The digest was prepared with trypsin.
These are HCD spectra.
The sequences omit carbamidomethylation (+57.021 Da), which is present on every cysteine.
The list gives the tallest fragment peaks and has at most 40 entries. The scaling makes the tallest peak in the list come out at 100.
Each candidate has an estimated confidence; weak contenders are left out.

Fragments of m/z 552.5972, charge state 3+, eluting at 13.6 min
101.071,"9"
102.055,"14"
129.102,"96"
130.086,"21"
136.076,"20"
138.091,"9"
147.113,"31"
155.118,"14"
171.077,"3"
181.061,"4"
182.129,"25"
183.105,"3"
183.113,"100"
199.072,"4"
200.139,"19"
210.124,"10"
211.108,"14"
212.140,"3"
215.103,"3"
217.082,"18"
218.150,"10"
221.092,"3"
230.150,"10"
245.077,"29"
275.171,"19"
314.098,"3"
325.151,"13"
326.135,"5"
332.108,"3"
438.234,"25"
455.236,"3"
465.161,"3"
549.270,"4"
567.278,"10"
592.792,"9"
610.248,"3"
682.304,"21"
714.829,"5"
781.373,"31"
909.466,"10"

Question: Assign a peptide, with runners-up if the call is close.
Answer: QVDESSTKVDEYGAK
Reliability: 0.99

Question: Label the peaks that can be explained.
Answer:
y1 147.113
y2 218.150
y3 275.171
y3^2 138.091
y4 438.234
y5 567.278
y6 682.304
y7 781.373
y8 909.466
y8^2 455.236
y11^2 592.792
y13^2 714.829
y1-H2O 129.102
y1-NH3 130.086
b2-H2O 210.124
b2-NH3 211.108
b3-H2O 325.151
b3-NH3 326.135
a1 101.071
a2 200.139
int. ES-H2O 199.072
int. TK-H2O 212.140
int. VD 215.103
int. ES 217.082
int. YG 221.092
int. TK 230.150
int. DE 245.077
int. DES-H2O 314.098
int. DES 332.108
int. DEYG 465.161
Imm-E 102.055
Imm-Y 136.076

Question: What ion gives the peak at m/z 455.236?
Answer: m/z 455.236 is y8^2: the last 8 residues (KVDEYGAK), charge 2+.

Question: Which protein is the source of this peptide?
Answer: General transcription and DNA repair factor IIH helicase/translocase subunit XPB (Ercc3, P49135), residues 45 to 59.